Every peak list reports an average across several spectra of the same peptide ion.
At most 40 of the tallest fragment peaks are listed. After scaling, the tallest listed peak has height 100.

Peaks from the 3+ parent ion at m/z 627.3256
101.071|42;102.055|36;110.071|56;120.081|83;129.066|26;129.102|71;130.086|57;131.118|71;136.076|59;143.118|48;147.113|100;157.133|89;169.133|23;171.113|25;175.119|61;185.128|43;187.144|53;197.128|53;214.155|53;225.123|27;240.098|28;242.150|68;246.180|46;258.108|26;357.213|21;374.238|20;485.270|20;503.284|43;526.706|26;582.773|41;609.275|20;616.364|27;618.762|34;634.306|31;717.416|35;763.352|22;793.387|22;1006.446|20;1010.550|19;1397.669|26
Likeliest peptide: LQQIEEETGLTIEQVK plus a sodium ion in place of a proton (+21.982 Da), site not determined
Est. probability: 0.99
Close rivals: none
Protein: RNA polymerase sigma factor RpoD (rpoD, P00579)
Residues: 344-359
Species: Escherichia coli
Explained peaks: 101.071 -> imm(Q), 102.055 -> imm(E), 129.102 -> y1-H2O, 130.086 -> y1-NH3, 147.113 -> y1, 214.155 -> a2, 225.123 -> b2-NH3, 242.150 -> b2, 246.180 -> y2, 357.213 -> y3-NH3, 374.238 -> y3, 485.270 -> y4-H2O, 503.284 -> y4, 616.364 -> y5, 717.416 -> y6, 763.352 -> b6, 1397.669 -> y12

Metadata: The sample was taken from Escherichia coli. Fragmentation was carried out by HCD.